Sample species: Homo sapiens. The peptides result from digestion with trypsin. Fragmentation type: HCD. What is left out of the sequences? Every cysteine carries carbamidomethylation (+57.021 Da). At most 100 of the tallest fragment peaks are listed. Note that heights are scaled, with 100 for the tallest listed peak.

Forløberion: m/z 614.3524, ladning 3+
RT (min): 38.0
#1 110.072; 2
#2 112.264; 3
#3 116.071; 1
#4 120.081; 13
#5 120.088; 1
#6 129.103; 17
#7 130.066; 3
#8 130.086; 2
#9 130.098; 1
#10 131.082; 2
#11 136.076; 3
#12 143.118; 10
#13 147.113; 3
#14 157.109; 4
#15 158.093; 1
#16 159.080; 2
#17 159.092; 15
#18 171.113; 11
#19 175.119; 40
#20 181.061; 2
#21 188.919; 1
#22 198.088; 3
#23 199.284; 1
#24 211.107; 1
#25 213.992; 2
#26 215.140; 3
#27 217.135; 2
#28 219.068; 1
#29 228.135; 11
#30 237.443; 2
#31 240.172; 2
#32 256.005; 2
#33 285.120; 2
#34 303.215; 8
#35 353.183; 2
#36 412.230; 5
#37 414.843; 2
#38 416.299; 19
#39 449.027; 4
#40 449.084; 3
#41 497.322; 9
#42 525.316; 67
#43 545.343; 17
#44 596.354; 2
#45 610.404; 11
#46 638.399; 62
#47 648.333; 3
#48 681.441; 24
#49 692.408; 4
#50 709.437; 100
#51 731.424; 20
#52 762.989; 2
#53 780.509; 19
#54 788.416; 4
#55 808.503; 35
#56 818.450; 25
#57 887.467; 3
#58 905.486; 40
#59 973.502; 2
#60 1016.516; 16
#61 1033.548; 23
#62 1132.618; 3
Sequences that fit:
1. RGPTLIAVQSSWELKR [almost certain]
Molecular formula: C82H137N25O23; Theoretical neutral mass: 1840.0319 Da; Share of listed intensity explained: 86%; Source protein: DNA polymerase epsilon catalytic subunit A (POLE, Q07864); Taxon: Homo sapiens
Labelled peaks: 175.119 (y1); 303.215 (y2); 416.299 (y3); 545.343 (y4); 731.424 (y5); 818.450 (y6); 905.486 (y7); 1033.548 (y8); 1132.618 (y9); 412.230 (b4); 525.316 (b5); 638.399 (b6); 709.437 (b7); 808.503 (b8); 157.109 (y1-18); 158.093 (y1-17); 887.467 (y7-18); 1016.516 (y8-17); 692.408 (b7-17); 497.322 (a5); 610.404 (a6); 681.441 (a7); 780.509 (a8); 143.118 (internal-AV-28); 171.113 (internal-AV); 215.140 (internal-TL); 228.135 (internal-VQ); 159.092 (W immonium)